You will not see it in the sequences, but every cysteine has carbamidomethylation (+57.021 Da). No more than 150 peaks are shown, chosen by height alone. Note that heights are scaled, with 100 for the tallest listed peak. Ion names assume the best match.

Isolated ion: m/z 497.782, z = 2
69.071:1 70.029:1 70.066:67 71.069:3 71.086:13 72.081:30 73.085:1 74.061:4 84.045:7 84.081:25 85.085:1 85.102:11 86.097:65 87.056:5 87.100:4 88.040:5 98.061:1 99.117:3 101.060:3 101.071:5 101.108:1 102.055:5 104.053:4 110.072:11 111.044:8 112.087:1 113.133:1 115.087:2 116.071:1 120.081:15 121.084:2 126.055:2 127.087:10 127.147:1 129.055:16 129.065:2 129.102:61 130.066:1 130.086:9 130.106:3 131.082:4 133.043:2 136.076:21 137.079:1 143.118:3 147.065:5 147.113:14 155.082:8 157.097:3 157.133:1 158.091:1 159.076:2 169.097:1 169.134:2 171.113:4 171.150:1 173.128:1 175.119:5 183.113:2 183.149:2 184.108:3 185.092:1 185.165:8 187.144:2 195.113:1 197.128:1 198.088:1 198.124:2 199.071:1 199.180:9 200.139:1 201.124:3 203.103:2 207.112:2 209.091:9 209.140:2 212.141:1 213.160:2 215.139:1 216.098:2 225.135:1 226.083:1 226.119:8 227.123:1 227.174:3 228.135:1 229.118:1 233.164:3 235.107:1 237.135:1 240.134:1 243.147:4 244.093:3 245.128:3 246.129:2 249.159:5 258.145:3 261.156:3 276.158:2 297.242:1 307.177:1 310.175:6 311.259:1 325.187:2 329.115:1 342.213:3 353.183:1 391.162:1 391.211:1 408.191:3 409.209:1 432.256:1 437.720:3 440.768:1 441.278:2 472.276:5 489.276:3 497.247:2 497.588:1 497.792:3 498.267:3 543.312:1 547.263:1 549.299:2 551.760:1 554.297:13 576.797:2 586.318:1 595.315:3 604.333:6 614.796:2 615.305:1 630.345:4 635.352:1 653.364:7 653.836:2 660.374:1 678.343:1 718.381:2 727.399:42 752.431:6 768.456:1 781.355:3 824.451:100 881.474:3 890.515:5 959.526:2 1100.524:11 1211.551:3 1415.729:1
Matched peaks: 72.08: imm(V); 73.09: imm(V) isotope; 74.06: imm(T); 84.08: imm(K-NH3); 85.09: imm(K-NH3) isotope; 86.10: imm(L/I); 87.06: imm(N); 87.10: imm(L/I) isotope; 101.11: imm(K); 129.10: y1-H2O+; 130.09: y1-NH3+; 130.11: y1-H2O+ isotope; 136.08: imm(Y); 137.08: imm(Y) isotope; 143.12: a2+; 147.11: y1+; 171.11: b2+; 240.13: b3-H2O+; 258.15: b3+; 310.18: y2+; 472.28: b5+; 586.32: b6+; 824.45: y7+; 881.47: y8+
Matches: {"LGSLTNVYK": 0.95}
Modified residues: none
Molecular formula: C45H75N11O14
Calculated monoisotopic mass: 993.5495 Da
Share of listed intensity explained: 43%
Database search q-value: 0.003
Source protein: Deoxyribose-phosphate aldolase (NEMVEDRAFT_v1g235129, A7S9A2)
Protein's organism: Nematostella vectensis
Neutral mass: 993.549 Da
Stretches of unproven order: L4-T5

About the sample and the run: The sample comes from Nematostella vectensis. The enzyme used for digestion was trypsin. Source instrument: Q Exactive. Charge deconvolution was applied to those fragments whose charge was readable.